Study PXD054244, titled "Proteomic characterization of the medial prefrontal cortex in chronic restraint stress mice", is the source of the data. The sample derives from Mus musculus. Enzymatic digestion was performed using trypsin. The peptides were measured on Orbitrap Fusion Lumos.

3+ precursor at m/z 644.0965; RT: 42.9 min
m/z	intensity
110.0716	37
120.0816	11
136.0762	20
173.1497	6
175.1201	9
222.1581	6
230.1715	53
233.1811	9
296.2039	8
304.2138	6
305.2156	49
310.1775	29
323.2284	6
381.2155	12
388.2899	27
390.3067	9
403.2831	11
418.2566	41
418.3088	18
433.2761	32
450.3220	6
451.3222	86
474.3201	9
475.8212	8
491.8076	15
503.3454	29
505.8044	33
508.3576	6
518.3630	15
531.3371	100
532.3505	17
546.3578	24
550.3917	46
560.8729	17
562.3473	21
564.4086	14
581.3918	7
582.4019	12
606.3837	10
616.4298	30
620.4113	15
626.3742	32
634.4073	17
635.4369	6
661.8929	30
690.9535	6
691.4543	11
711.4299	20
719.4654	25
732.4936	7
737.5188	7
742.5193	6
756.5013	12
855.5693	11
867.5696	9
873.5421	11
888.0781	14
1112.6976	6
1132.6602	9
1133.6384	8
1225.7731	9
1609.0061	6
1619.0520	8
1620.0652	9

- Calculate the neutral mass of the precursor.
  Take the m/z, subtract 1.00728, multiply what remains by 3, and you get 1929.268 Da.

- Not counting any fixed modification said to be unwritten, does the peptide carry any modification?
  The answer is yes: a TMTpro tag on the N-terminus, a TMTpro tag on K1 and a TMTpro tag on K10.

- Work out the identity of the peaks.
  451.3222: y1 +K(+304.21)
550.3917: y2 +V
867.5696: y5 +GFL
737.5188: b1 +(+304.21)-K(+304.21)
475.8212: b4++ +VGG
560.8729: b6++ +LG
634.4073: b7++ +F
690.9535: b8++ +L
120.0816: immonium F
305.2156: whole tag

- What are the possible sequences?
  (+304.21)-K(+304.21)VGGLGFLVK(+304.21)
Confidence: near certain

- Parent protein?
  Nitric oxide synthase 1 (Nos1, Q9Z0J4), residues 24 to 33; the same sequence is also encoded elsewhere (other genes: 1).

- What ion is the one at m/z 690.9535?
  That's b8++ at m/z 690.9535, in other words the first 8 residues (KVGGLGFL), charge 2+.

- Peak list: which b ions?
  b1, b4, b6, b7 and b8.

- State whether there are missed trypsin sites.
  The sequence shows 1: after K1.